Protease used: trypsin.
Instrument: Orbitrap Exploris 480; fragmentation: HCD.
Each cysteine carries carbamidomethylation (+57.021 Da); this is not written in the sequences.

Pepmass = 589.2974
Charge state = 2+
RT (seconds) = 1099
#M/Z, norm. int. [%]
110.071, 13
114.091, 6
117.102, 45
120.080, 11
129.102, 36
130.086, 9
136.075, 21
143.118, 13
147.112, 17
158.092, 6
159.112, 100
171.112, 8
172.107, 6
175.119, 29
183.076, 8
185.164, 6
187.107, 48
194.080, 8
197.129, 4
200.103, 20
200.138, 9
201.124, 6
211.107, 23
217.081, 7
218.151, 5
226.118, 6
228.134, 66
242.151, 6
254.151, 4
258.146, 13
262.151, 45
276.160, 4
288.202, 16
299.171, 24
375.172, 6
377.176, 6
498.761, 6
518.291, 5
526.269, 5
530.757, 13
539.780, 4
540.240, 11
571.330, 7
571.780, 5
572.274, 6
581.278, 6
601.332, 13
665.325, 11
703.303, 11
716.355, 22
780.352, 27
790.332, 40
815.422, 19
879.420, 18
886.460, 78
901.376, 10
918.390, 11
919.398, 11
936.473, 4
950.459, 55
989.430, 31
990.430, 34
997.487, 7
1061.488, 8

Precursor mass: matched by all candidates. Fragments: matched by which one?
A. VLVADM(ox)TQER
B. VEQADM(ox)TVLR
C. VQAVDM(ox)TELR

The peptide is VQAVDM(ox)TELR (C). b and y ions matched to peaks: 1 for A, 2 for B and 9 for C.

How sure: near certain, 99%
Fragment matches: 158.092 (y(1)-NH3), 175.119 (y(1)), 200.138 (a(2)), 211.107 (b(2)-NH3), 228.134 (b(2)), 288.202 (y(2)), 299.171 (b(3)), 518.291 (y(4)), 530.757 (y(9)-H2O^2), 601.332 (y(5)-CH4SO), 665.325 (y(5)), 716.355 (y(6)-CH4SO), 780.352 (y(6)), 815.422 (y(7)-CH4SO), 879.420 (y(7)), 886.460 (y(8)-CH4SO), 950.459 (y(8)), 1061.488 (y(9)-NH3)
Likely interfering peptide: SVAQSYYDSR, 2+, precursor 588.27. Ions: 187.107 (b(2)), 258.146 (b(3)), 262.151 (y(2)), 377.176 (y(3)), 540.240 (y(4)), 703.303 (y(5)), 790.332 (y(6)), 918.390 (y(7)), 989.430 (y(8))